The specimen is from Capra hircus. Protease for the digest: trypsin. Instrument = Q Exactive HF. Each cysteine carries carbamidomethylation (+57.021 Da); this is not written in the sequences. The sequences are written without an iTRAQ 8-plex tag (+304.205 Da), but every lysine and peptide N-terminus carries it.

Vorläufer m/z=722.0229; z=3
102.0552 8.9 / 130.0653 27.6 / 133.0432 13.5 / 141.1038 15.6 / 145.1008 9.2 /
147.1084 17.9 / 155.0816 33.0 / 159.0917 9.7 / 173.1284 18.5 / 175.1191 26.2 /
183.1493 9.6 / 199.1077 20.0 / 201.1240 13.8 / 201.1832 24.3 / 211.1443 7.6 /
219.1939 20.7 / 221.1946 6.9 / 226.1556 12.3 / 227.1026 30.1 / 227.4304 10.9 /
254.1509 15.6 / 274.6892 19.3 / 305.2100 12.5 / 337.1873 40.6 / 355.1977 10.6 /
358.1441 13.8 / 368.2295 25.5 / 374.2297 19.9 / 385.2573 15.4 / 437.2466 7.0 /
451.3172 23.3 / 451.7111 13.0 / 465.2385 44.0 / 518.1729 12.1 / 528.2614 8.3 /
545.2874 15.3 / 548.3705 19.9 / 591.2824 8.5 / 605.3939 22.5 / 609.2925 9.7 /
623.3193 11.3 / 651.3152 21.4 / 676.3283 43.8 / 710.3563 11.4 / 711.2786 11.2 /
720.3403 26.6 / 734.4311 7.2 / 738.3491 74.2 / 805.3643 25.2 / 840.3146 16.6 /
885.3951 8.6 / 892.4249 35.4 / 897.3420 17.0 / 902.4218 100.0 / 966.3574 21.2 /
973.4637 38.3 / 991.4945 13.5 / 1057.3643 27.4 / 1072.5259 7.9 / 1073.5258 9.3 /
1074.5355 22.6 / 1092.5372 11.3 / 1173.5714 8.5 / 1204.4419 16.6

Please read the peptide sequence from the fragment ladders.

At charge 3+, a precursor m/z of 722.0229 gives a neutral mass of 2163.047 Da.

y ladder from the C-terminus, baseline water + proton = 19.018:
y1 175.1191: +156.1013 = R
y3 385.2573: +210.1382 = perhaps L/I + P (order unknown)
y4 545.2874: +160.0301 = C(+57.02)
y5 676.3283: +131.0409 = M
y6 805.3643: +129.0360 = E
y7 902.4218: +97.0575 = P
y8 973.4637: +71.0419 = A
y9 1072.5259: +99.0622 = V
y10 1173.5714: +101.0455 = T
Final y -> MH+: 990.48 = an unread stretch

b series | from N-terminus | start H+ (1.007):
b1 465.2385: +464.2312 = C(+57.02) with the terminal +304.21
b2 651.3152: +186.0767 = W
b3 738.3491: +87.0339 = S
b5 892.4249: +154.0758 = perhaps G + P (order unknown)
b6 991.4945: +99.0696 = V
b7 1092.5372: +101.0427 = T

Together the steps give CWS<154.0758>VTVAPEMC<210.1382>R, with each open stretch written as its mass.

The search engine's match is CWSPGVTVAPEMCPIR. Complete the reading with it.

PG weighs 154.074, for the gap of 154.0758.
PI weighs 210.137, for the gap of 210.1382.
Whole peptide: calculated 2163.058 Da, measured 2163.047.

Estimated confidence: near certain
What each peak is: y1 at 175.1191 | y3 at 385.2573 | y4 at 545.2874 | y5 at 676.3283 | y6 at 805.3643 | y7 at 902.4218 | y7 2+ at 451.7111 | y8 at 973.4637 | y9 at 1072.5259 | y10 at 1173.5714 | b1 at 465.2385 | b2 at 651.3152 | b3 at 738.3491 | b5 at 892.4249 | b6 at 991.4945 | b7 at 1092.5372 | y3-NH3 at 368.2295 | y4-NH3 at 528.2614 | y7-NH3 at 885.3951 | b3-H2O at 720.3403 | b7-H2O at 1074.5355 | a1 at 437.2466 | a2 at 623.3193 | a3 at 710.3563 | internal-PG at 155.0816 | internal-VT-CO at 173.1284 | internal-PI-CO at 183.1493 | internal-PE-CO at 199.1077 | internal-VT at 201.1240 | internal-PI at 211.1443 | internal-PE at 227.1026 | internal-PGV at 254.1509 | internal-PGVT at 355.1977 | internal-PEM at 358.1441 | internal-PEMC at 518.1729 | E immonium at 102.0552 | C(cam) immonium at 133.0432 | W immonium at 159.0917 | whole tag at 305.2100 | y9 13C at 1073.5258